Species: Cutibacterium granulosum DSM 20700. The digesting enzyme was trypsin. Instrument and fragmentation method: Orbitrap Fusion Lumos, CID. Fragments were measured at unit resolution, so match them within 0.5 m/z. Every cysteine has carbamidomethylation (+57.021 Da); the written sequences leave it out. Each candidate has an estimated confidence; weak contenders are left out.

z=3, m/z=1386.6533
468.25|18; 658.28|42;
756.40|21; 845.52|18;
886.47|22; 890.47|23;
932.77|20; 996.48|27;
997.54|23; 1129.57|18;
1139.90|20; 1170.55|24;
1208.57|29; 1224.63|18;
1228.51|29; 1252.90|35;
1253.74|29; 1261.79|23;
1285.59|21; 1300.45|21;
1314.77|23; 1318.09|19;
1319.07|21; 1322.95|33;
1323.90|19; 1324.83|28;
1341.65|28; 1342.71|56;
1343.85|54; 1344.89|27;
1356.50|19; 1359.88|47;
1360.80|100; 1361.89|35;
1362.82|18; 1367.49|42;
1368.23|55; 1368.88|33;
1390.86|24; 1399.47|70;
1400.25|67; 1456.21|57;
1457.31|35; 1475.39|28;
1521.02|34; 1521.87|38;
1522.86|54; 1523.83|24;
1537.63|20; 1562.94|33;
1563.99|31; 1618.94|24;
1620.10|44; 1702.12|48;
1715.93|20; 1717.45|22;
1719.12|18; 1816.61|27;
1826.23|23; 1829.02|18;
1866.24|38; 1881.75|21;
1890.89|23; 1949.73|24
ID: TLVNTNIFQSQIPGGMLSNM(+15.99)ESQLEAQ(+0.98)GAGDRMDEVMK isolated at M+1, likely, 80% / something else, unlikely, 20%
Assigned peaks: b7 756.40, y11 1208.57, y22^2+ 1228.51, y24^2+ 1322.95, b12 1359.88, y13-H2O or y26-H2O^2+ 1390.86, y27^2+ 1456.21, b27^2+ 1475.39, y14 1537.63, y30-H2O^2+ 1618.94, b16 1702.12, b35^2+ 1890.89